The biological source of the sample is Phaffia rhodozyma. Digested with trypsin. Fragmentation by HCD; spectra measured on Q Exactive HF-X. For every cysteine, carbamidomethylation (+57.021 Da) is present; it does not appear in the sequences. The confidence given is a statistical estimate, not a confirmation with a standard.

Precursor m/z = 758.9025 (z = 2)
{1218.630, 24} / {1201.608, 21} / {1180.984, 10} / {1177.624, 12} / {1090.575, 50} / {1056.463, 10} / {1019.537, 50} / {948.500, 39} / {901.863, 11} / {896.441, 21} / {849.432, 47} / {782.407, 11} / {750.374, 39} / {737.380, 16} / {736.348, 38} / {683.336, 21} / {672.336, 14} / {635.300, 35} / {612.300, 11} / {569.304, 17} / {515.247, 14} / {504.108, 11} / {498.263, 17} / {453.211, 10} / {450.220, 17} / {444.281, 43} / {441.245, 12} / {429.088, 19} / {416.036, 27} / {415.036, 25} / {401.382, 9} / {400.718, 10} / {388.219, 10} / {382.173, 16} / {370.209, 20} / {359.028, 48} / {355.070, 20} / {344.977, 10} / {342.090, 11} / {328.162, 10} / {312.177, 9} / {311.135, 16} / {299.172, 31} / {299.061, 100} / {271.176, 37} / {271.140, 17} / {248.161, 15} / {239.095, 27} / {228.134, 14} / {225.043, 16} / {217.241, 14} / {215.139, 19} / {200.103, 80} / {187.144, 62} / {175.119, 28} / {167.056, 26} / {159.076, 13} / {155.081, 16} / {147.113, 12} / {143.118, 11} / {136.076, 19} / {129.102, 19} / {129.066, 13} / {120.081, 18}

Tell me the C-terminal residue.
Lysine (K)

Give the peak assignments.
  147.113 y1 +K
  450.220 y4 +TSD
  635.300 y6 +GQ
  736.348 y7 +T
  849.432 y8 +L
  948.500 y9 +V
  1019.537 y10 +A
  1090.575 y11 +A
  1218.630 y12 +Q
  129.066 b2 +GA
  200.103 b3 +A
  299.172 b4 +V
  498.263 b6 +QA
  569.304 b7 +A
  129.102 y1-H2O
  1201.608 y12-NH3
  271.176 a4
  271.140 internal QAA
  370.209 internal AAVQ

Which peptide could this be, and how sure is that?
1. GAAVQAAVLTGQTSDK, 0.99

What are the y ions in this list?
y1, y4, y6, y7, y8, y9, y10, y11 and y12.